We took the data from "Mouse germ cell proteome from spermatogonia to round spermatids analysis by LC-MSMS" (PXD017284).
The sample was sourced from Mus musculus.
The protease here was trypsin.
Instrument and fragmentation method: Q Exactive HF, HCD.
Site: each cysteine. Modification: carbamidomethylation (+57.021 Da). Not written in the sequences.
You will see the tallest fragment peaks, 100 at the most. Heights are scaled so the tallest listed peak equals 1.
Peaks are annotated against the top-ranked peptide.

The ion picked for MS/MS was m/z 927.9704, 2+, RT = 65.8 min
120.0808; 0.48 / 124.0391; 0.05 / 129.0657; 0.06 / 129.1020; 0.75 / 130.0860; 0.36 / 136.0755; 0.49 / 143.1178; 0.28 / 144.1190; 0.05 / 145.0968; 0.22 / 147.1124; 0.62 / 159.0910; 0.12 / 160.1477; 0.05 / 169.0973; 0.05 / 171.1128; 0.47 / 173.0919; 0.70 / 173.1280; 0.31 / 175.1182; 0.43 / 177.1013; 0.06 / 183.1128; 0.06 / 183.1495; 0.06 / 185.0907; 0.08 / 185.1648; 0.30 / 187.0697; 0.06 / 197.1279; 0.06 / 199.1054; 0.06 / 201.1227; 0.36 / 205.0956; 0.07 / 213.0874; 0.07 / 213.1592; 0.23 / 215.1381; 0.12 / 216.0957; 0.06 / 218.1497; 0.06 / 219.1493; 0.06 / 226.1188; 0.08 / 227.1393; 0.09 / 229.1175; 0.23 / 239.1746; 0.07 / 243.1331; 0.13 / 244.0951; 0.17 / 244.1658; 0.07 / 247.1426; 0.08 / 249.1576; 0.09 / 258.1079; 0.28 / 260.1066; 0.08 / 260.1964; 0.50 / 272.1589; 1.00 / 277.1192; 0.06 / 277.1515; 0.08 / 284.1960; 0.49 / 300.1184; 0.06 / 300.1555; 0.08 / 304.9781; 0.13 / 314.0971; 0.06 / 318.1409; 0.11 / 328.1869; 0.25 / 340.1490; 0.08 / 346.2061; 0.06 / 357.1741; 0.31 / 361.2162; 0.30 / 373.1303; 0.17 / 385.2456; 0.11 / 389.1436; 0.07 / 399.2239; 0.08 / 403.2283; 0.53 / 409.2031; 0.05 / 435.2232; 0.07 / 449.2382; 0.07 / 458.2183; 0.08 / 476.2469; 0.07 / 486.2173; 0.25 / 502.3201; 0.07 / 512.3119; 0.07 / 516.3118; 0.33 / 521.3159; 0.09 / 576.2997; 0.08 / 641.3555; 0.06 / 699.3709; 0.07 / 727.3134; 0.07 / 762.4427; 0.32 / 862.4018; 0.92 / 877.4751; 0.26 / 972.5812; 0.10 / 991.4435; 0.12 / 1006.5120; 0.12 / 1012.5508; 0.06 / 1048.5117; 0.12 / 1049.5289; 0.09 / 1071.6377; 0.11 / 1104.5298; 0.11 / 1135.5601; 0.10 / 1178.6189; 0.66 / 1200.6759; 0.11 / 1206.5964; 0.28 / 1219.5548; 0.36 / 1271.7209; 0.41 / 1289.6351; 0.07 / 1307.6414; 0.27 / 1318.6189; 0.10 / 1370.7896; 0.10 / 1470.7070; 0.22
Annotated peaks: 147.11: y1, 218.15: y2, 346.21: y3, 403.23: y4, 516.31: y5, 762.44: y7, 877.48: y8, 1006.51: y9, 1135.56: y10, 1206.60: y11, 1307.64: y12, 1470.71: y13, 173.09: b2, 272.16: b3, 385.25: b4, 129.10: y1-H2O, 130.09: y1-NH3, 201.12: y2-NH3, 1289.64: y12-H2O, 145.10: a2, 244.17: a3, 284.20: int(AVI), 449.24: int(IYTA), 120.08: immonium F, 136.08: immonium Y
Best match: TAVIYTAEEN[Deamidated]FVIGQAK 0.99
Calculated monoisotopic mass: 1853.9411 Da | Mass error: -8.0 ppm | Bond coverage: 14 of 16 | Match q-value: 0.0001 | Taxon: Mus musculus | Precursor neutral mass: 1853.926 Da | Residues the ladder does not order: T1-A2, F11-V12